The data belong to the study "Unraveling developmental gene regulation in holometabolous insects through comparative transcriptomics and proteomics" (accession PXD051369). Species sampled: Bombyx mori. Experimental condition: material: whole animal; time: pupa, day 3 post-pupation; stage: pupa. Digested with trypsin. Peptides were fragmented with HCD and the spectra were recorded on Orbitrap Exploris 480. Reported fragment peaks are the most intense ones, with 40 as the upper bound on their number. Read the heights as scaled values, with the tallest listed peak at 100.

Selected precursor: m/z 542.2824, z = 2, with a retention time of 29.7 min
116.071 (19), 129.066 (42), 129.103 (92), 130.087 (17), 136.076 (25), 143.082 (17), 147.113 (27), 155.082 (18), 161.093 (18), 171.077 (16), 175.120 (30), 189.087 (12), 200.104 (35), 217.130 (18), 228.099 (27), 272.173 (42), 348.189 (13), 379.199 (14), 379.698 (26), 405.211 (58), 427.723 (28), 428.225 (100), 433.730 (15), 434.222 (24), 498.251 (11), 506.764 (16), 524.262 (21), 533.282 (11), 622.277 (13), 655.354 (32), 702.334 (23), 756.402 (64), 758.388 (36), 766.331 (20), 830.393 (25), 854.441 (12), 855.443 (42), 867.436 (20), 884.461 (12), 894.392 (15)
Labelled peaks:
| m/z | ion |
|---|---|
| 147.113 | y1 |
| 348.189 | y4 |
| 405.211 | y5 |
| 655.354 | y7 |
| 756.402 | y8 |
| 884.461 | y9 |
| 506.764 | y11(2+) |
| 129.066 | b2 |
| 200.104 | b3 |
| 129.103 | y1-18 |
| 130.087 | y1-17 |
| 524.262 | y6-18 |
| 867.436 | y9-17 |
| 433.730 | y9-18(2+) |
| 434.222 | y9-17(2+) |
| 498.251 | y11-17(2+) |
| 533.282 | precursor-18(2+) |
Candidate sequences:
- AGAQTIHGGGSK | confident, 99%
Monoisotopic mass: 1082.5469 Da | Intensity explained: 46% | Bonds covered: 8 of 11 | Source protein: Choline/carnitine acyltransferase domain-containing protein (A0A8R2ASD8) | Protein's organism: Bombyx mori | Peptide ends: one end was not made by the enzyme | Order not fixed by the main ion series: I6-H7, G9-S11